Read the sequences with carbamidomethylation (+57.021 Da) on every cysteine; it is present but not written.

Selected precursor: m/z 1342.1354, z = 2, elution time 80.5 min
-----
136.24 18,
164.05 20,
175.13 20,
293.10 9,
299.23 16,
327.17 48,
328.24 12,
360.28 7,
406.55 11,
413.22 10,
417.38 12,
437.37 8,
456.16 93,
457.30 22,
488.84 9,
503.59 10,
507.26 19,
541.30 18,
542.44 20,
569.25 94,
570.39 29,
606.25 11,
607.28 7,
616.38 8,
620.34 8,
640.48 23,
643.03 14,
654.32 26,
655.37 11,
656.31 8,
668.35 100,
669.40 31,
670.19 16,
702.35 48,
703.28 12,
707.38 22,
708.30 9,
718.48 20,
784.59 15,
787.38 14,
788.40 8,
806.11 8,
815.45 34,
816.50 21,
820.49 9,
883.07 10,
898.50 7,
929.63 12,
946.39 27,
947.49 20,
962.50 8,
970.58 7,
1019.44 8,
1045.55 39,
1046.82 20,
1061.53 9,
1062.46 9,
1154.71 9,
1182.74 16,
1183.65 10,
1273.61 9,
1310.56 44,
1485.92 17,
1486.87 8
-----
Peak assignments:
m/z 175.13: y1
m/z 417.38: y3
m/z 702.35: y6
m/z 929.63: y8
m/z 1273.61: y11
m/z 327.17: b2
m/z 456.16: b3
m/z 569.25: b4
m/z 668.35: b5
m/z 815.45: b6
m/z 962.50: b7
m/z 1061.53: b8
m/z 299.23: a2
m/z 541.30: a4
m/z 787.38: a6
m/z 457.30: b3 isotope
m/z 570.39: b4 isotope
m/z 669.40: b5 isotope
m/z 703.28: y6 isotope
m/z 816.50: b6 isotope
Match: YYEIVFM(+15.99)VHPDQSEQVPGMIER
ID confidence: 99%
Mods: oxidation on M7
Calculated mass: 2682.2458 Da
Precursor error: +3.9 ppm
Matched intensity: 51%
Bond coverage: 12 of 21

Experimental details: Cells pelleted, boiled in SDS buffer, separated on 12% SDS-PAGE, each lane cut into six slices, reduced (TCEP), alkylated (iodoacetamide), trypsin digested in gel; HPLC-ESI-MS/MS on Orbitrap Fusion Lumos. Recorded for this sample: organism: Salmonella enterica serovar Typhimurium; material: cells; medium: M9CA medium with glucose. The enzyme used for digestion was trypsin. MS/MS acquired on Orbitrap Fusion Lumos. Fragment m/z values are accurate only to about 0.5.